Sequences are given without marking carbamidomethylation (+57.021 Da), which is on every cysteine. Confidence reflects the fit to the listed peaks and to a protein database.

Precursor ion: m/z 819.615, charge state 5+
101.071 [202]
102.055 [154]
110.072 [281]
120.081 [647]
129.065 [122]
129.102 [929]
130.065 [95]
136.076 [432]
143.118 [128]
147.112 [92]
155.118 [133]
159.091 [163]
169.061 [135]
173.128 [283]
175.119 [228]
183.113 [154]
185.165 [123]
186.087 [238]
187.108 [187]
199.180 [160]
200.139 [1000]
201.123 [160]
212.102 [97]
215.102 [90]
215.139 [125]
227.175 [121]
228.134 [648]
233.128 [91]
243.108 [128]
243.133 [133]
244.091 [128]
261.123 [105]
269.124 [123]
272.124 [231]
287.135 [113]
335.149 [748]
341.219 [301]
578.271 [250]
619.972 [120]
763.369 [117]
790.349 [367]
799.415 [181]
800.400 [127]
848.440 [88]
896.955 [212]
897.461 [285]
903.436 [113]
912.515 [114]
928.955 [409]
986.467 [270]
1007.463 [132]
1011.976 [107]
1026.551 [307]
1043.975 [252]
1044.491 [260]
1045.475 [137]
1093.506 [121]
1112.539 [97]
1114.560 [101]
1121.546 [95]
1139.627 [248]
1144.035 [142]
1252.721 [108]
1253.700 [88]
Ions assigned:
175.119: y1 +R
335.149: y2 +C
578.271: y4 +KD
790.349: y6 +PD
903.436: y7 +L
763.369: y12 2+
928.955: y15 2+ +PYA
986.467: y16 2+ +D
1043.975: y17 2+ +D
1093.506: y18 2+ +V
1144.035: y19 2+ +T
228.134: b2 +NI
341.219: b3 +I
1026.551: b9
1139.627: b10 +I
1252.721: b11 +L
1114.560: y9-CH4SO
896.955: y15-CH4SO 2+
1011.976: y17-CH4SO 2+
200.139: a2
173.128: int. TV-CO
183.113: int. TV-H2O
186.087: int. GQ
187.108: int. DV-CO
199.180: int. II-CO
201.123: int. TV
215.102: int. DV
215.139: int. LE-CO
227.175: int. II
233.128: int. PY-CO
243.133: int. LE
261.123: int. PY
269.124: int. GQT-H2O
272.124: int. VGD
287.135: int. GQT
101.071: Imm-Q
102.055: Imm-E
120.081: Imm-F
136.076: Imm-Y
897.461: y15-CH4SO 2+ isotope
Likeliest peptide: NIILEEGKEILVGDVGQTVDDPYATFVKM[Oxidation]LPDKDCR
Probability: 0.90
Monoisotopic mass: 4093.0388 Da | Matched intensity: 72% | Cleavages seen: 16 of 35 | Source protein: Cofilin-1 (CFL1, P23528) | Position in protein: 46-81 | Protein's organism: Homo sapiens | Order not shown by the fragments: N1-I2, L4-E9, V12-Q17, P22-A24, T25-M29, P31-D32, K33-D34

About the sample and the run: organism=Homo sapiens. Sample details: material: peripheral blood mononuclear cells; treatment: inflammatory stimulation plus dexamethasone; extract: nuclear proteins; method: Q Exactive LC-MS/MS. Digest: trypsin. The experiment used HCD for fragmentation.